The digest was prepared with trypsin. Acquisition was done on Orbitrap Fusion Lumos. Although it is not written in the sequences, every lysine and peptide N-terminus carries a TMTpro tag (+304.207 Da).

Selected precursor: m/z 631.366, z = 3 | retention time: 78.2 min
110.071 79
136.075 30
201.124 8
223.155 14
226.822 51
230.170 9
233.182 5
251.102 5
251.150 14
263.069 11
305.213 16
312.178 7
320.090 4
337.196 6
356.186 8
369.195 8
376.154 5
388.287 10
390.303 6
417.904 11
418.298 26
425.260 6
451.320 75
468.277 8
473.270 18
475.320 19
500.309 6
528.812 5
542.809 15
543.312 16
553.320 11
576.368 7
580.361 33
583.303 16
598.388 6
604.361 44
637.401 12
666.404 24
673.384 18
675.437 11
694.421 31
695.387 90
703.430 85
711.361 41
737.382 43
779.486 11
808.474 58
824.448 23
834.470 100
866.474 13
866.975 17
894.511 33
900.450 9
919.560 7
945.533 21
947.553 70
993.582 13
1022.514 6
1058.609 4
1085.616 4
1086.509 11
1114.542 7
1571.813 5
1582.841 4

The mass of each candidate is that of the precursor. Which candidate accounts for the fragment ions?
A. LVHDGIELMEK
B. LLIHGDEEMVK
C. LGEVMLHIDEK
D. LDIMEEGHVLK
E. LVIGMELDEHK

C (LGEVMLHIDEK).

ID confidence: secure, 99%
Peak labels:
110.07 → imm. H
223.16 → internal LH-CO
251.15 → internal LH
305.21 → intact tag
390.30 → a_1
418.30 → b_1
451.32 → y_1
473.27 → y_5^2
475.32 → b_2
542.81 → b_7^2
543.31 → b_7^2 iso1
576.37 → a_3
580.36 → y_2
604.36 → b_3
675.44 → a_4
695.39 → y_3
703.43 → b_4
808.47 → y_4
834.47 → b_5
919.56 → a_6
945.53 → y_5
947.55 → b_6
1058.61 → y_6
Likely interfering peptide: YDQLM(ox)DLGWK [z=3] - b_2 583.30, y_2 637.40, y_3 694.42, b_3 711.36, b_4 824.45, b_6 1086.51